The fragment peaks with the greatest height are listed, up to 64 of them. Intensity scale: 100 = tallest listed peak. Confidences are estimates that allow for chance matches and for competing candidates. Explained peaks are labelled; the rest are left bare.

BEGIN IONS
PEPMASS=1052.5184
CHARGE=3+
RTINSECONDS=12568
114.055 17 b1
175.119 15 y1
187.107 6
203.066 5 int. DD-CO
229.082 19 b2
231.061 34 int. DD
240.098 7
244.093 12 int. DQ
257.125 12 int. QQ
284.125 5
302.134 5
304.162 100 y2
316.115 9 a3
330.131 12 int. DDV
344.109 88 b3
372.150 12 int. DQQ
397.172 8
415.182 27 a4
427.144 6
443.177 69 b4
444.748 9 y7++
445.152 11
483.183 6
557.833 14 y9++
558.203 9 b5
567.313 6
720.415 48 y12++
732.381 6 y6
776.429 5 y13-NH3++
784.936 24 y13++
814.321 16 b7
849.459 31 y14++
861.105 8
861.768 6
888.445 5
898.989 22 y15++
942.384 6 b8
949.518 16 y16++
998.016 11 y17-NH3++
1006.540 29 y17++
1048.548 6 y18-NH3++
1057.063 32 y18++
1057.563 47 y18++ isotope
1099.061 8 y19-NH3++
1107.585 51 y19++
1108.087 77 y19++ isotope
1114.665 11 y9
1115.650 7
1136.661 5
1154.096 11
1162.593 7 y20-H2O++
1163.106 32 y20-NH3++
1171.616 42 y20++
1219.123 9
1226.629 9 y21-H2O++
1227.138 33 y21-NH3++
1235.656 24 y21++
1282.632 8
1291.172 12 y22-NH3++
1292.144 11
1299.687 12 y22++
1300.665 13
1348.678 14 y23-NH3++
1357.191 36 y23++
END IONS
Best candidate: (+42.01)-ADDVDQQQTTNTVEEPLDLIRLSLDER (very strong)
Modified residues: acetylation on the N-terminus
Theoretical neutral mass: 3154.5266 Da
Precursor error: +2.1 ppm
Explained intensity: 89%
Bond coverage: 20 of 26

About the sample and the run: The biological source of the sample is Homo sapiens. The sample: method: Q Exactive, LC-MS/MS. Protease used: trypsin. Fragmentation type: HCD.